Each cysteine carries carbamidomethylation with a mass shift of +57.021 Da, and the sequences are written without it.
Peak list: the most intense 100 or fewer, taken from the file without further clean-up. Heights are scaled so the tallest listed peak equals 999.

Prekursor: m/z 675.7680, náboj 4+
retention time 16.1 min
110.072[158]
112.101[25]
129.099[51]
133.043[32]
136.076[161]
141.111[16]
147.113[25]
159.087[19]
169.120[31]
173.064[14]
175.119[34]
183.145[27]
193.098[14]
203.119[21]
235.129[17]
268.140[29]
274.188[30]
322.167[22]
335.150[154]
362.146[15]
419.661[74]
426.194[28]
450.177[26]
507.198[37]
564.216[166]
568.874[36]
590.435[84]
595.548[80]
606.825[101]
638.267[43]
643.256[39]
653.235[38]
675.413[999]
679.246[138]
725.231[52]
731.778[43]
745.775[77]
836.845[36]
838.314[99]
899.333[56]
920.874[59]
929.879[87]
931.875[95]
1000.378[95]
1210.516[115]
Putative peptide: (+26)-IGNDHCDPECEHPLTGYDGGDCR (prob. 0.80)
Ions assigned: imm(H) 110.072, imm(C(cam)) 133.043, imm(Y) 136.076, y1 175.119, y2 335.150, b6^2 362.146, b7^2 419.661, b4 426.194, y3 450.177, y4 507.198, y5 564.216, int. PECEH 653.235, y6 679.246, b12^2 745.775, b7 838.314, y8 899.333, b16-18^2 920.874, b16^2 929.879, y16^2 931.875, y9 1000.378, y11 1210.516

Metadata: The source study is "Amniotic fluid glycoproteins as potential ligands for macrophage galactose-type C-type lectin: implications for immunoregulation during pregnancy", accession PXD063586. The sample was prepared from Homo sapiens. Sample details: material: amniotic fluid. Protein digestion was performed with trypsin. Spectra from Orbitrap Exploris 480.